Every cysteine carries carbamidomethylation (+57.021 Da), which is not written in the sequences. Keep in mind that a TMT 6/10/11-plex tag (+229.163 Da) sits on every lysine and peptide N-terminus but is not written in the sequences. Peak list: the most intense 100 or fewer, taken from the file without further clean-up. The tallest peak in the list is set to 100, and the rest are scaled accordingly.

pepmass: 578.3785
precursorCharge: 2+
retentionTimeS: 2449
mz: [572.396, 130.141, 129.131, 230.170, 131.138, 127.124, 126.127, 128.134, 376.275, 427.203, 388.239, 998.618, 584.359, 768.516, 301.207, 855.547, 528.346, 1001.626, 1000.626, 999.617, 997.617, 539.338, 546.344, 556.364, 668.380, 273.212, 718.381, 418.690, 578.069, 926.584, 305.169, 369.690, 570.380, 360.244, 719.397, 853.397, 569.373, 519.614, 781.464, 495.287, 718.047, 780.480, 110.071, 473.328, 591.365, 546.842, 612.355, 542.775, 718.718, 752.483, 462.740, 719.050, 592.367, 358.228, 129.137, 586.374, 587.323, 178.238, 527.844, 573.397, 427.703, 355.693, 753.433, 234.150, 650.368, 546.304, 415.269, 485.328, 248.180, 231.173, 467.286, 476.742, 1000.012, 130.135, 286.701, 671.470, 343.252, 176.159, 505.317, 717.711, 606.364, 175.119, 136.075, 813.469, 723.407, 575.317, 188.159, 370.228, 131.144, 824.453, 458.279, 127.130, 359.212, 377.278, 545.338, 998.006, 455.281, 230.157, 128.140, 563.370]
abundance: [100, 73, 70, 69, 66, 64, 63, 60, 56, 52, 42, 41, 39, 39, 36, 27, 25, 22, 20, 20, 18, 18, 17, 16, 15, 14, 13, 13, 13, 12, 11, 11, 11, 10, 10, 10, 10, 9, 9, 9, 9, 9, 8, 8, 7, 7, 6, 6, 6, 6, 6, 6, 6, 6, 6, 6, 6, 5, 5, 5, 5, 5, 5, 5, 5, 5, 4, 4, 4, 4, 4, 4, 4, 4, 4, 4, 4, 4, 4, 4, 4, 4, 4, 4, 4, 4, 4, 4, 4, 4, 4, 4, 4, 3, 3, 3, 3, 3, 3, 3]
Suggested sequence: ASPVPVK (90%)
Molecular formula: C48[13C]8H96N10[15N]2O13; Theoretical neutral mass: 1154.7429 Da; Error: -0.4 ppm; Matched intensity: 60%; Backbone bonds with an ion: 5 of 6; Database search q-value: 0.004; Order not fixed by the main ion series: P5-V6
Labelled peaks:
376.28: y1
572.40: y3
671.47: y4
768.52: y5
855.55: y6
301.21: b1
388.24: b2
584.36: b4
780.48: b6
370.23: b2-H2O
273.21: a1
360.24: a2
556.36: a4
752.48: a6
569.37: precursor-H2O^2
230.17: whole tag
126.13: reporter
127.12: reporter
127.13: reporter
128.13: reporter
128.14: reporter
129.13: reporter
129.14: reporter
130.14: reporter
130.14: reporter
131.14: reporter
131.14: reporter
231.17: whole tag 13C
377.28: y1 13C
573.40: y3 13C

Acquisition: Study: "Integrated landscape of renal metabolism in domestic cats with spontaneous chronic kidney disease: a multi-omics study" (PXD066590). The sample originates from Felis catus. Experimental condition: material: kidney cortex. The peptides come from proteins digested with trypsin. Instrument | Orbitrap Fusion Lumos.